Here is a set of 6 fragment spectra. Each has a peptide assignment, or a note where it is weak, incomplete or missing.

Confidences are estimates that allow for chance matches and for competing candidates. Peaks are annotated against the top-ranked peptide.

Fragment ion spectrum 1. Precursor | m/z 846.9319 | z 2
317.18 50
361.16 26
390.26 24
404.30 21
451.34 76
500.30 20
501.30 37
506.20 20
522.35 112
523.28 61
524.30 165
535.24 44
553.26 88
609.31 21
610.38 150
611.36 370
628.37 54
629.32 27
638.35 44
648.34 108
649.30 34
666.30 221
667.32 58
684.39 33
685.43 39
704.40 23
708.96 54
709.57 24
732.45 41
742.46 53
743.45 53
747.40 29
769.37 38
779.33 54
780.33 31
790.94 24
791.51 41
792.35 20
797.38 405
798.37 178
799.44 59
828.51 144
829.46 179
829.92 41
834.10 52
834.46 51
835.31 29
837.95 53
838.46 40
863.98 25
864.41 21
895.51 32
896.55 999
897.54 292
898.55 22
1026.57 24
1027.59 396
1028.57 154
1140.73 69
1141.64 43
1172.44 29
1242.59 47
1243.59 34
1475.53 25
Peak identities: [(451.34, "y1"), (522.35, "y2"), (685.43, "y3"), (799.44, "y4"), (896.55, "y5"), (1027.59, "y6"), (1140.73, "y7"), (708.96, "y9^2"), (553.26, "b4"), (666.30, "b5"), (797.38, "b6"), (1242.59, "b10"), (535.24, "b4-H2O"), (648.34, "b5-H2O"), (779.33, "b6-H2O"), (638.35, "a5"), (769.37, "a6"), (837.95, "precursor-H2O^2"), (649.30, "b5-H2O+i"), (667.32, "b5+i"), (780.33, "b6-H2O+i"), (798.37, "b6+i"), (897.54, "y5+i"), (1028.57, "y6+i"), (1141.64, "y7+i"), (1243.59, "b10+i")]
Suggested sequence: EFFEIMPNYAK[+304.2054]
How sure: confident
Close rivals: none
Mods: an iTRAQ 8-plex tag on K11 | Theoretical neutral mass: 1691.8536 Da

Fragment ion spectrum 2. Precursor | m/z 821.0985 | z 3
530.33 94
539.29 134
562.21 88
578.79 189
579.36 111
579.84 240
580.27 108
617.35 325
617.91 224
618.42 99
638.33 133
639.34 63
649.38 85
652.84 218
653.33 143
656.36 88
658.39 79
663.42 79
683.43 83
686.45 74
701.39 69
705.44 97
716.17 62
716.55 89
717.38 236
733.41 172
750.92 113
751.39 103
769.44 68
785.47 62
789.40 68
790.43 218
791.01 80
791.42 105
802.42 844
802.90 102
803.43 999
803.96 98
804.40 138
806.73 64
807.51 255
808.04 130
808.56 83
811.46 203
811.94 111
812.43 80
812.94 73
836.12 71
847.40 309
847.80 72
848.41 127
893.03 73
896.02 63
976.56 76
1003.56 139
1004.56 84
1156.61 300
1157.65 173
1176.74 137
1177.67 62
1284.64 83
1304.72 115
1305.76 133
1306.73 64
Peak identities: [(562.21, "y6"), (790.43, "y8"), (847.40, "y9"), (530.33, "y11^2"), (1156.61, "y12"), (578.79, "y12^2"), (1284.64, "y14"), (976.56, "b6"), (1176.74, "b8"), (617.35, "b9^2"), (1304.72, "b10"), (701.39, "b11^2"), (750.92, "b12^2"), (807.51, "b13^2"), (836.12, "b14^2"), (1157.65, "y12+i"), (1177.67, "b8+i")]
Suggested sequence: [+304.2054]-IMDQAITVGAPVIGLN[+0.9840]DSGGAR as its M+1 isotope
How sure: likely
Close rivals: none

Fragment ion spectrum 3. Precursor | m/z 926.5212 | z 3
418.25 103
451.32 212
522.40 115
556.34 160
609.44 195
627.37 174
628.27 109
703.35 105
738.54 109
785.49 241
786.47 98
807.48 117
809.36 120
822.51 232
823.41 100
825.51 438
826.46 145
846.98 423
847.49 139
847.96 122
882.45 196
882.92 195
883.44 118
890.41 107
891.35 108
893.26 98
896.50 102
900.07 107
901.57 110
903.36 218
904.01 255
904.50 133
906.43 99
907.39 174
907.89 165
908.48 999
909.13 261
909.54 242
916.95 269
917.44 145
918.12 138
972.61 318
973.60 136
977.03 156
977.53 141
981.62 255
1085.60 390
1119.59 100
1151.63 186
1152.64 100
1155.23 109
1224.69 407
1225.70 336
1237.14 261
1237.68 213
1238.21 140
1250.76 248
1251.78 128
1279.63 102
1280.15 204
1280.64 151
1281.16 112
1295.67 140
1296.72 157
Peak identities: [(451.32, "y1"), (522.40, "y2"), (609.44, "y3"), (738.54, "y4"), (825.51, "y5"), (972.61, "y6"), (1085.60, "y7"), (418.25, "b1"), (785.49, "b4"), (882.45, "b5"), (981.62, "b6"), (1151.63, "b8"), (1250.76, "b9"), (846.98, "b14^2"), (904.01, "b15^2"), (977.03, "b16^2"), (807.48, "y5-H2O"), (1224.69, "y9-NH3"), (786.47, "b4+i"), (826.46, "y5+i"), (973.60, "y6+i"), (1152.64, "b8+i"), (1225.70, "y9-NH3+i"), (1251.78, "b9+i")]
Suggested sequence: [+304.2054]-IFGYPVGIVGNN[+0.9840]GVLFSESAK[+304.2054]
How sure: likely
Close rivals: [+304.2054]-IFGYPVGIVGN[+0.9840]NGVLFSESAK[+304.2054] (unlikely)

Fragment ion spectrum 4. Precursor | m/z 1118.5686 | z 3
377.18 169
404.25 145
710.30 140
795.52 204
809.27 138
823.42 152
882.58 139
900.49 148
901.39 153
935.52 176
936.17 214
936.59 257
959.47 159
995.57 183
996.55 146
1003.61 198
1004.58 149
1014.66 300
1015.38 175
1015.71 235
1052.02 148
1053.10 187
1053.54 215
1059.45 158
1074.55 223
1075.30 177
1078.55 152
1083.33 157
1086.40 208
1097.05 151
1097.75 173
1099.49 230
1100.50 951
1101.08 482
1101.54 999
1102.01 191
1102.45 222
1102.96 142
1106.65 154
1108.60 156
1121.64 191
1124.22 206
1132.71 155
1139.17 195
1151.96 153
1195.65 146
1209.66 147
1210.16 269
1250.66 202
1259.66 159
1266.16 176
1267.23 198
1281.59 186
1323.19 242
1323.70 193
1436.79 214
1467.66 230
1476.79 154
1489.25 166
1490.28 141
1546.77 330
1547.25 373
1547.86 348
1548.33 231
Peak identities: [(377.18, "y3"), (710.30, "y6"), (823.42, "y7"), (936.59, "y8"), (1250.66, "y11"), (959.47, "y17^2"), (404.25, "b1"), (795.52, "b4"), (995.57, "b6"), (1108.60, "b7"), (1195.65, "b8"), (1323.70, "b9"), (1436.79, "b10"), (1209.66, "b19^2"), (1266.16, "b20^2"), (1489.25, "b24^2"), (1547.25, "b25^2"), (935.52, "b14-H2O^2"), (996.55, "b6+i")]
Suggested sequence: [+304.2054]-VLYDAEISQIHQSVTDTNVILSMDN[+0.9840]SR
How sure: probable
Close rivals: none
Mods: an iTRAQ 8-plex tag on the N-terminus and deamidation on N25 | Theoretical neutral mass: 3352.6764 Da

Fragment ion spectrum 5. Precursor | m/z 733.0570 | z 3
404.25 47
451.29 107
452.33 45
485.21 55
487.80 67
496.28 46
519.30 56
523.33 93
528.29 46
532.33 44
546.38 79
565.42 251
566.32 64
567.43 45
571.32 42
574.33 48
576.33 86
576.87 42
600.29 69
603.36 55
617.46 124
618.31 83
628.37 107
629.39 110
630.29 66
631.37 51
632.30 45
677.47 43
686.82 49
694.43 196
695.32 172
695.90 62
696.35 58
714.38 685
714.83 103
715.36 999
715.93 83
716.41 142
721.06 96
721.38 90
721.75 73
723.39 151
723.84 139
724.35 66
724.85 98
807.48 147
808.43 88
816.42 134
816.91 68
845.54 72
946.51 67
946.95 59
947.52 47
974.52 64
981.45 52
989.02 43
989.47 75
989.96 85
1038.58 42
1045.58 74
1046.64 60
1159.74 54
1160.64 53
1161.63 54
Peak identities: [(451.29, "y1"), (565.42, "y2"), (694.43, "y3"), (807.48, "y4"), (519.30, "y6^2"), (576.33, "y7^2"), (404.25, "b1"), (532.33, "b2"), (603.36, "b3"), (845.54, "b5"), (974.52, "b6"), (1045.58, "b7"), (523.33, "b7^2"), (1159.74, "b8"), (816.42, "b12^2"), (566.32, "y2+i"), (808.43, "y4+i"), (1046.64, "b7+i")]
Suggested sequence: [+304.2054]-VQALEEANN[+0.9840]DLENK[+304.2054] as its M+1 isotope
How sure: probable
Close rivals: none
Mods: an iTRAQ 8-plex tag on the N-terminus, deamidation on N9 and an iTRAQ 8-plex tag on K14 | Theoretical neutral mass: 2195.1531 Da

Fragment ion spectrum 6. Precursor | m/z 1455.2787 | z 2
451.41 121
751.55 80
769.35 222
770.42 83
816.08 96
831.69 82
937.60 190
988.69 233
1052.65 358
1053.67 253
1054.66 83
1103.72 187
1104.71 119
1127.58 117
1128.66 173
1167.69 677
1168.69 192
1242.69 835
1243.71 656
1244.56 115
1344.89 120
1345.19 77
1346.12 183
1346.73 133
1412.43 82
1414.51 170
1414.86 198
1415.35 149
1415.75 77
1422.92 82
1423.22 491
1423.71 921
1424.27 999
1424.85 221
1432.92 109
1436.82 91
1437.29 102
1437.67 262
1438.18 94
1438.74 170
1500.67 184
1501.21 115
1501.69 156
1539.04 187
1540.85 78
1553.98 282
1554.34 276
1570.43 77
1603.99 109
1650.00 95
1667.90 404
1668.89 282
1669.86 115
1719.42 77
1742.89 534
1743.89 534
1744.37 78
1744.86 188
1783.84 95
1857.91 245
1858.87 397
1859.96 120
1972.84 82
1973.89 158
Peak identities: [(451.41, "y1"), (937.60, "y5"), (1052.65, "y6"), (1167.69, "y7"), (1667.90, "y12"), (769.35, "b4"), (1127.58, "b7"), (1242.69, "b8"), (1742.89, "b13"), (1857.91, "b14"), (1972.84, "b15"), (751.55, "b4-H2O"), (770.42, "b4+i"), (1053.67, "y6+i"), (1168.69, "y7+i"), (1243.71, "b8+i"), (1668.89, "y12+i"), (1743.89, "b13+i")]
Suggested sequence: [+304.2054]-IITHPNFN[+0.9840]GNTLDN[+0.9840]DIM[+15.9949]LIK[+304.2054]
How sure: probable
Close rivals: none
Mods: an iTRAQ 8-plex tag on the N-terminus, deamidation on N8, deamidation on N14, oxidation on M17 and an iTRAQ 8-plex tag on K20 | Theoretical neutral mass: 2908.5466 Da

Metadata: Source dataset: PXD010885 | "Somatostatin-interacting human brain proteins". The sample was obtained from Homo sapiens. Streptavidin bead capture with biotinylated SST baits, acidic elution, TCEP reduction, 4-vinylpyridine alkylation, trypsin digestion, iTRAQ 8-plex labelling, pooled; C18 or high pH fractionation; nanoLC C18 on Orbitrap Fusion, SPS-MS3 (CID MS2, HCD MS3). Sample details: material: brain frontal lobe extract; clinical group: non-dementia postmortem; extract: streptavidin affinity capture eluate with biotinylated somatostatin peptide baits; mixed baits: SST28, SST14, SST14Δ7–10 control. Digestion protease: trypsin. Setup: Orbitrap Fusion ETD, CID. Fragment tolerance: 0.5 m/z.